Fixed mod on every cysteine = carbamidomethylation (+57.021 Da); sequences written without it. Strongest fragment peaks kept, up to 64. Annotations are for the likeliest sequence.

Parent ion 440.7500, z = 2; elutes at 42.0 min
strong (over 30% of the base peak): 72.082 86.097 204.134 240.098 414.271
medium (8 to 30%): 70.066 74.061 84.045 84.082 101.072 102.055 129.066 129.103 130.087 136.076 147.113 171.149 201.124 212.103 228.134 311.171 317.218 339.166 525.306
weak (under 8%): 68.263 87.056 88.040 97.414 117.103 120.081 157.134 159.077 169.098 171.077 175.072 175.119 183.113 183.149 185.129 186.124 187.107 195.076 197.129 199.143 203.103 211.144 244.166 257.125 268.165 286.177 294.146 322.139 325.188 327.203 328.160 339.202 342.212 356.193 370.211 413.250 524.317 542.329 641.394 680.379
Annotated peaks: y1 +K (147.113), y2 +G (204.134), y3 +L (317.218), y4 +P (414.271), y5 +Q (542.329), y6 +V (641.394), b2 +[Gln->pyro-Glu]-QQ (240.098), b3 +V (339.166), y1-H2O (129.103), y1-NH3 (130.087), y2-H2O (186.124), y2-NH3 (187.107), y5-NH3 (525.306), b3-NH3 (322.139), a1 (84.045), a2 (212.103), a3 (311.171), int(PL-CO) (183.149), int(PL) (211.144), int(QV) (228.134), int(PLG) (268.165), int(VQP) (325.188), int(QPL) (339.202), int(QVQ) (356.193), Imm-P (70.066), Imm-V (72.082), Imm-K-NH3 (84.082), Imm-L/I (86.097), Imm-Q (101.072)
Sequence: [Gln->pyro-Glu]-QQVQPLGK, confident
Modified residues: cyclisation to pyroglutamate on the N-terminus
Molecular formula: C39H65N11O12
Cleavages seen: 6 of 7
Protein match: Coiled-coil domain-containing protein 137 (CCDC137, Q6PK04)
Residues: 27-34
Neutral mass: 879.485 Da

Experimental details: The sample derives from Homo sapiens. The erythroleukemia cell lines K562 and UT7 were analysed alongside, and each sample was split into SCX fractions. Sample details: strain: UT-7; material: cultured cells; fraction: SCX fraction 1; method: Q Exactive, label-free. Proteolytic enzyme: trypsin. The spectra were recorded with HCD fragmentation.